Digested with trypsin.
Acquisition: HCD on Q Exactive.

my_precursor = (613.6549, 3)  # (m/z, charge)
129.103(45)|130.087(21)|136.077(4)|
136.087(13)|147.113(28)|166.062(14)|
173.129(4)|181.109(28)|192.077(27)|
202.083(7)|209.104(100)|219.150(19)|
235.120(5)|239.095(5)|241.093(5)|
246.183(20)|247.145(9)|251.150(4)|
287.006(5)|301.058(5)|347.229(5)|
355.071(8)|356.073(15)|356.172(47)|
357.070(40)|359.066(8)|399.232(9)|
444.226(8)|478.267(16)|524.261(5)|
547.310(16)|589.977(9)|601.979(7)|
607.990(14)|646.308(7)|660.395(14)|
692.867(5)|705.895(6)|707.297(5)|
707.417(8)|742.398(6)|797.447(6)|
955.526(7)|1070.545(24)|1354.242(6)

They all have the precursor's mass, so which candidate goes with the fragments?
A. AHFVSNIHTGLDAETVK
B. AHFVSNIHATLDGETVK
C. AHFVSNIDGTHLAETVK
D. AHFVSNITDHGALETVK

C
b and y ion matches: 9 for A, 8 for B, 14 for C and 9 for D.

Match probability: 99%
Assigned peaks: 129.103 = y1-18, 130.087 = y1-17, 147.113 = y1, 181.109 = a2, 202.083 = internal-SN, 209.104 = b2, 219.150 = internal-FV-28, 246.183 = y2, 247.145 = internal-FV, 251.150 = internal-HL, 347.229 = y3, 356.172 = b3, 399.232 = y7(2+), 478.267 = y9(2+), 524.261 = b5-18, 547.310 = y5, 589.977 = y16(3+), 660.395 = y6, 692.867 = y13(2+), 742.398 = y14(2+), 797.447 = y7, 955.526 = y9, 1070.545 = y10